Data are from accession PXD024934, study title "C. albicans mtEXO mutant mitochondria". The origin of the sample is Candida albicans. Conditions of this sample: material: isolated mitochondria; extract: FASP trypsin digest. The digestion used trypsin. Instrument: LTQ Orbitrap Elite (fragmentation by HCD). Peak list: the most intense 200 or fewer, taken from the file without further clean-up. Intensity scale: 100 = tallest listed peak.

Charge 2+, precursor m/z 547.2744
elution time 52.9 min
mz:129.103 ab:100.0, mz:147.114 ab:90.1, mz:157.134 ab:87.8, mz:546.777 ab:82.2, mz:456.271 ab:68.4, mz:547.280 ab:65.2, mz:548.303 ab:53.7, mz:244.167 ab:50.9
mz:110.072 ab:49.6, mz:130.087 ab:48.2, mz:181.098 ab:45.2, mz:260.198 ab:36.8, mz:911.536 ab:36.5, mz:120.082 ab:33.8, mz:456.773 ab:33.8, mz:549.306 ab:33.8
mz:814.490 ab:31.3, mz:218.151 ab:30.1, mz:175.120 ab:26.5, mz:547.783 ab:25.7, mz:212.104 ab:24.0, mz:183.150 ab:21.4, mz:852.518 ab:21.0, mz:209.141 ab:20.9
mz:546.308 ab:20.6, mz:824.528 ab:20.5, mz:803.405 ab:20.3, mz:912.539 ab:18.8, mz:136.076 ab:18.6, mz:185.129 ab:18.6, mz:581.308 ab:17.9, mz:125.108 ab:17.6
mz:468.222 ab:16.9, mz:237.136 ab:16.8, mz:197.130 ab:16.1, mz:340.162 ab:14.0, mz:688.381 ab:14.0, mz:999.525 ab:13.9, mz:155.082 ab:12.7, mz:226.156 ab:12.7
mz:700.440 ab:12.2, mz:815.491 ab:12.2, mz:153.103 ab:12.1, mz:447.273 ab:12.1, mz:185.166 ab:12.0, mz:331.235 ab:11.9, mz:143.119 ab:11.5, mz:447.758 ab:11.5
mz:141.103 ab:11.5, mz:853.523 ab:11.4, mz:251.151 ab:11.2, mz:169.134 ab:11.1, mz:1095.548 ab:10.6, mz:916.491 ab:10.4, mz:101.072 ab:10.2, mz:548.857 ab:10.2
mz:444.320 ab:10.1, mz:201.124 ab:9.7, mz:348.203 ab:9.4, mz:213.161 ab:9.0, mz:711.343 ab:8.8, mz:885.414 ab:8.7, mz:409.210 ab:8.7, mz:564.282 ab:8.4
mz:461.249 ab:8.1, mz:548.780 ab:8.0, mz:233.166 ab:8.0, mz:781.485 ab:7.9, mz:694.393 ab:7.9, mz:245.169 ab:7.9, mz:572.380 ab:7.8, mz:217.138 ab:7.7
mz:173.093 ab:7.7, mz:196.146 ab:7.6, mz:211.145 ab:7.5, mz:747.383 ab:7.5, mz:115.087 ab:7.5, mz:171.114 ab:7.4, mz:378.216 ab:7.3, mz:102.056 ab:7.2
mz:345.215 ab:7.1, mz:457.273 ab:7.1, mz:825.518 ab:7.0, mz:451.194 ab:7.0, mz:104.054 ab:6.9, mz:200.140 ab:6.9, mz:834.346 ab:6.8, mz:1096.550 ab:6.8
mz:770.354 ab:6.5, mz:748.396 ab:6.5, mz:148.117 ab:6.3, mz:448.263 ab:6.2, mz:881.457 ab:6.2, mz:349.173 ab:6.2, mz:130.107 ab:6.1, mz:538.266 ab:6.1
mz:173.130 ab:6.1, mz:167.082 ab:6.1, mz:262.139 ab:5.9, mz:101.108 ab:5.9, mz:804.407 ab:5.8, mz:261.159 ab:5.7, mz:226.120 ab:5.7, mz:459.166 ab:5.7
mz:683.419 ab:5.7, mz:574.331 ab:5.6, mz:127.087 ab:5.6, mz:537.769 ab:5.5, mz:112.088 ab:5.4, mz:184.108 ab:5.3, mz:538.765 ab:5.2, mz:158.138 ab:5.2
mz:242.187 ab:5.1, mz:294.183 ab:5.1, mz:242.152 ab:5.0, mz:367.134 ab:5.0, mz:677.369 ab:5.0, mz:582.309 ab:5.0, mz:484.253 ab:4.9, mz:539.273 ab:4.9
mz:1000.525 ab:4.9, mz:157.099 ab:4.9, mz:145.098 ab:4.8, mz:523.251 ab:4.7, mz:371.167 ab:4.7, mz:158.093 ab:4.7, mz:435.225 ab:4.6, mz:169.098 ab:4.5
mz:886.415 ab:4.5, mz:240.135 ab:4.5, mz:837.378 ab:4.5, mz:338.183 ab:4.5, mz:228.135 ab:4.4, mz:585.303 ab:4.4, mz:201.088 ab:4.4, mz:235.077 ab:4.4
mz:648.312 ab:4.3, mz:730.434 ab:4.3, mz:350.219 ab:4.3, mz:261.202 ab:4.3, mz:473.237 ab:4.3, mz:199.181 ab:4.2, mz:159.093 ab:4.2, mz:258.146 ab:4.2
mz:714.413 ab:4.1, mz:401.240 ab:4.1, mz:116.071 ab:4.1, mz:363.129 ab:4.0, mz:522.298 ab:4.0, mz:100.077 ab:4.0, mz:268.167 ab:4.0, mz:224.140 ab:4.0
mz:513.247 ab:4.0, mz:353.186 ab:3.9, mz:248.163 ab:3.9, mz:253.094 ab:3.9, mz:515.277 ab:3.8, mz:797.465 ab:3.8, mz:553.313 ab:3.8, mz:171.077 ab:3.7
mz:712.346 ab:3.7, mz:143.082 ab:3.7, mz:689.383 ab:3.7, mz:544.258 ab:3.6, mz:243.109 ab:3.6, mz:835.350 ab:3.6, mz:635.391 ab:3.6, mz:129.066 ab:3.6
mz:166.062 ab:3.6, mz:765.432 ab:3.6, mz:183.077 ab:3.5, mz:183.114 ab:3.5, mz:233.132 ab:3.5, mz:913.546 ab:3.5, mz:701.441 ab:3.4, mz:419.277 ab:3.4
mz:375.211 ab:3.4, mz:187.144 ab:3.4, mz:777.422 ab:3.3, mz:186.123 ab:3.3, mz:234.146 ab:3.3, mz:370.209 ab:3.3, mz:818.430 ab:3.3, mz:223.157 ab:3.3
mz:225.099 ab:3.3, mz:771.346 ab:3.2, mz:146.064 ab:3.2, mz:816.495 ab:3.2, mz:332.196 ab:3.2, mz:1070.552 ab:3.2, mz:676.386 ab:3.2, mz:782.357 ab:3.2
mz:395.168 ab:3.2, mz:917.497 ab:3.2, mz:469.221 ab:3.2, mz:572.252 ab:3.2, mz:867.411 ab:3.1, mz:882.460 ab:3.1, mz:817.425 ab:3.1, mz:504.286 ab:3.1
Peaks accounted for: 147.114 is y1 +K, 260.198 is y2 +L, 522.298 is y4 +FD, 235.077 is b2 +M[Oxidation]S, 459.166 is b4 +SH, 572.252 is b5 +I, 834.346 is b7 +FD, 129.103 is y1-H2O, 130.087 is y1-NH3, 242.187 is y2-H2O, 504.286 is y4-H2O, 171.077 is b2-CH4SO, 395.168 is b4-CH4SO, 544.258 is a5, 538.266 is parent-H2O^2, 101.108 is imm K, 104.054 is imm M, 110.072 is imm H, 120.082 is imm F, 130.107 is y1-H2O isotope, 148.117 is y1 isotope, 261.202 is y2 isotope, 538.765 is parent-H2O^2 isotope, 835.350 is b7 isotope
Putative IDs:
1) M[Oxidation]SSHIFDLK, 0.90
Modifications: oxidation on M1
Calculated mass: 1092.5274 Da
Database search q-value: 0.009
Protein's organism: Candida albicans
Residues whose order the peaks leave open: M1-S2, S3-H4, F6-D7